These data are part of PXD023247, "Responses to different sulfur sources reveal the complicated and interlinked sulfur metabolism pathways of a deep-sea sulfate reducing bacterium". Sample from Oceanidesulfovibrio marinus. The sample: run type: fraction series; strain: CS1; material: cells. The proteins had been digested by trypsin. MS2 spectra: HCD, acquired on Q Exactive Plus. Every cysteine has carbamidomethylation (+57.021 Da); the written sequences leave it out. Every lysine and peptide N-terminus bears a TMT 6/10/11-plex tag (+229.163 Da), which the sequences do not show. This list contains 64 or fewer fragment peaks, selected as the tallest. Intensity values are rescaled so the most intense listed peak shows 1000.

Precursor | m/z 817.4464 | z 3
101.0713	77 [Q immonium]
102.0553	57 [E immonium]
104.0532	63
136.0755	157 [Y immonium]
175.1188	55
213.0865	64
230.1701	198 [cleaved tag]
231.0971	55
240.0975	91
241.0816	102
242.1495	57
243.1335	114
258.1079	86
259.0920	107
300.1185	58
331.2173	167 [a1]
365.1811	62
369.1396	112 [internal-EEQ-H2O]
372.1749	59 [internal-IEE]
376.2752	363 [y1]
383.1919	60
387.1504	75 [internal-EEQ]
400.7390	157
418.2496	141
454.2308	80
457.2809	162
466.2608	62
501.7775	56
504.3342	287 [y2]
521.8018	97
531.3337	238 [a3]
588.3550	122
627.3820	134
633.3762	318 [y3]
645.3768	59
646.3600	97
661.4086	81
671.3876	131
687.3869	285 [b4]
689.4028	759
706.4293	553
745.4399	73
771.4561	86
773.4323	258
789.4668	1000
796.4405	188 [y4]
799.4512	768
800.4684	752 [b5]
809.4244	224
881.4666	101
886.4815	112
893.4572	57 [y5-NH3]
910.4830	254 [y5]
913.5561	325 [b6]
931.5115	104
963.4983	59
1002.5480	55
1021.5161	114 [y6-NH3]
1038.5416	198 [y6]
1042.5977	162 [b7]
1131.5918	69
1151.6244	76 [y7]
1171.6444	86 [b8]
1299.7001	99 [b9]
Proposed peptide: EISQIIEEQIQNYEQK (confidence 0.99)
Molecular formula: C102[13C]8H178N24[15N]2O36; Explained intensity: 42%; Precursor neutral mass: 2449.317 Da; Specificity: one end was not made by the enzyme